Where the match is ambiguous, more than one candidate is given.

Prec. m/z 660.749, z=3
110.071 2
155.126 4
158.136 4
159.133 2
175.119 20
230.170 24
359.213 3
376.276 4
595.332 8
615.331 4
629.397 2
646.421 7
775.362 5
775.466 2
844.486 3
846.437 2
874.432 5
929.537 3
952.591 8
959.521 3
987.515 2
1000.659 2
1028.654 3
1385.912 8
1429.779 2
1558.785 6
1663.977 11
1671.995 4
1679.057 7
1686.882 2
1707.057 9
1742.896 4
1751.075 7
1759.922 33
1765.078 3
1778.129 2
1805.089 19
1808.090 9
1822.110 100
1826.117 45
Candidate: [TMT6plex]-AK[TMT6plex]LQEK[TMT6plex]PSHVR 0.90
PTMs: a TMT 6/10/11-plex tag on the N-terminus, a TMT 6/10/11-plex tag on K2 and a TMT 6/10/11-plex tag on K6 | Bonds covered: 4 of 10 | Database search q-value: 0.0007 | Protein match: Serine protease inhibitor Kazal-type 5 (SPINK5, Q9NQ38) | Protein positions: 964-974 | Precursor neutral mass: 1979.225 Da | Residues the ladder does not order: A1-E5, P7-H9
Ion assignments: Imm-H = 110.071, y1 = 175.119, intact tag = 230.170, y5 = 595.332, y6 = 952.591, a5 = 1000.659, b5 = 1028.654, b6 = 1385.912, a9 = 1679.057, b9 = 1707.057

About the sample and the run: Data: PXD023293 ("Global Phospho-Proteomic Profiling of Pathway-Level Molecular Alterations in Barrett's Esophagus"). Derived from Homo sapiens. Sample details: material: esophageal biopsy; multiplexed: Barrett's esophagus, paired adjacent normal and non-Barrett's control biopsies. Digestion was done with trypsin. Which instrument? Q Exactive HF-X. The peak lists were processed by MaxQuant, which moves fragments of known charge to their 1+ m/z.